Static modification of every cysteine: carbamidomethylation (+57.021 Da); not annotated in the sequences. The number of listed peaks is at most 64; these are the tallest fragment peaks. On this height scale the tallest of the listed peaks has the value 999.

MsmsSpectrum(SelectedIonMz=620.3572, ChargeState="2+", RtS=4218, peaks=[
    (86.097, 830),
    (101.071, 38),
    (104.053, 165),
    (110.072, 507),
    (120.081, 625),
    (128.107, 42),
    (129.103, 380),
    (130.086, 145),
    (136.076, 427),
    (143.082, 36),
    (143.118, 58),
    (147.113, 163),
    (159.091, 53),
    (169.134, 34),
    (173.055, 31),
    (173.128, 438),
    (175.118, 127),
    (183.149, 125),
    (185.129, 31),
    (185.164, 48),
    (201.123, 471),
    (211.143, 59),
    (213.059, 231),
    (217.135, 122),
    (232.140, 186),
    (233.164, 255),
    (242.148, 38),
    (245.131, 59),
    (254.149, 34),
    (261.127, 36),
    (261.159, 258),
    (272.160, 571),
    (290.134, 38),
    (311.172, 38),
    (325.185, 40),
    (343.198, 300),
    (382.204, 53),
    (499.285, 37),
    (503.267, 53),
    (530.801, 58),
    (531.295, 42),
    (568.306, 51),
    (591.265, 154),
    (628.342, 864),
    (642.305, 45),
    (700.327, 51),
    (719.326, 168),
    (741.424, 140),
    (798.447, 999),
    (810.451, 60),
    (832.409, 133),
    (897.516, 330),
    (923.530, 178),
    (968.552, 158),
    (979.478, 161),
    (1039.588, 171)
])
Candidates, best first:
- SLAAVGLPGLEGR (99%)
Mods: none
Chemical formula: C54H94N16O17
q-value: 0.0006
Source protein: Uncharacterized protein (DPMN_108189, A0A9D4QKP6)
Annotated peaks:
y8 798.447
y6 628.342
L/I immonium 86.097
b3 272.160
b2 201.123
a2 173.128
y9 897.516
b4 343.198
y2 232.140
y11 1039.588
y10 968.552
y7 741.424
y1 175.118
int LP-CO 183.149
int LP 211.143
y5 531.295
b4-H2O 325.185
int AAV 242.148
b6 499.285
int AA 143.082
b3-H2O 254.149
int LA 185.129

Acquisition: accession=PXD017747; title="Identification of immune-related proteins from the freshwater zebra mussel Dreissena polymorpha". Origin (species): Dreissena polymorpha. Peptides were produced with trypsin as the protease. Analysis was carried out on Q Exactive HF.